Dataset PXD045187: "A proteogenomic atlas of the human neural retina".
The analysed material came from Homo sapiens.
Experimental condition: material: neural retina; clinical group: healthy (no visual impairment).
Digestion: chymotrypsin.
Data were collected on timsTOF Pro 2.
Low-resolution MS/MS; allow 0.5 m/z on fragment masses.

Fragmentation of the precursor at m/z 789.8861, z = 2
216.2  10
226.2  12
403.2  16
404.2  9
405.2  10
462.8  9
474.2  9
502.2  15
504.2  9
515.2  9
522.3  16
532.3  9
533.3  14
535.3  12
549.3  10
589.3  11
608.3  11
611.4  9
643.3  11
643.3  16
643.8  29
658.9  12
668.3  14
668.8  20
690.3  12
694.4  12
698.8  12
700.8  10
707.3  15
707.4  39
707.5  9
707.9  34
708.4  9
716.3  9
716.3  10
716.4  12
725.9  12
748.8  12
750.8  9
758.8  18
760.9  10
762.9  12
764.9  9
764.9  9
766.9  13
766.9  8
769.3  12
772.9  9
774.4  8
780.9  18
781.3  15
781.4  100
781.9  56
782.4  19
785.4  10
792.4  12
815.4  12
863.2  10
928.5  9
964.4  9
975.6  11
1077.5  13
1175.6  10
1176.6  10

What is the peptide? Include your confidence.
KDC[Carbamidomethyl]PTGRITQQQF (confident, 99%)

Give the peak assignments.
1175.6 = y10, 668.3 = y11++, 725.9 = y12++, 815.4 = b7, 928.5 = b8, 707.4 = b12++, 405.2 = y3-NH3, 532.3 = y4-H2O, 533.3 = y4-NH3, 226.2 = b2-H2O, 216.2 = a2, 780.9 = precursor-H2O++

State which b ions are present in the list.
b7, b8 and b12.